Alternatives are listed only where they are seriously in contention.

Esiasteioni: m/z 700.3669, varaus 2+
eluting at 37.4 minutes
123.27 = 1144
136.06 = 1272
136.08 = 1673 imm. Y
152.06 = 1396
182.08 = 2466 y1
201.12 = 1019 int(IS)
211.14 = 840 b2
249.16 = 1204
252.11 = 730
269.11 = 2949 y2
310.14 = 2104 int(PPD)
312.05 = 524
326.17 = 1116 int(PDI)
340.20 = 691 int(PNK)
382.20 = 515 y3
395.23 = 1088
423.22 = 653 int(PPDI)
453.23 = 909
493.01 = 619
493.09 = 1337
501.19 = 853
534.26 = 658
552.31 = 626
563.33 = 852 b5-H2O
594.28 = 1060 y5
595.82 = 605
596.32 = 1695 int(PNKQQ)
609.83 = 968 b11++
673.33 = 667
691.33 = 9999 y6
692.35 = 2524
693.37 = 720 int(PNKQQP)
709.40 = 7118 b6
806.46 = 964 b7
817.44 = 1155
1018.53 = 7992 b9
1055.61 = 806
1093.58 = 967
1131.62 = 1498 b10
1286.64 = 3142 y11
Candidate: LPNKQQPPDISY (99%)
Mods: none; Elemental formula: C63H98N16O20; Mass error: +3.5 ppm; Cleavages seen: 7 of 11; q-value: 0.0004; From protein: TBC1 domain family member 4 (TBC1D4, O60343); Position in protein: 941-952; Stretches of unproven order: N3-Q6, P8-D9

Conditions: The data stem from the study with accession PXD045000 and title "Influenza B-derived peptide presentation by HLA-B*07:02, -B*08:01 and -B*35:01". Sample: Homo sapiens. Sample details: strain: C1R.B*35:01; material: B-lymphoblastoid cells; genotype: transfected with HLA-B*35:01; treatment: uninfected; extract: HLA class I peptides immunopurified with W6/32 antibody; fraction: pool 4. Data were acquired on peptides that had not been treated with a protease. The spectra were recorded on Q Exactive.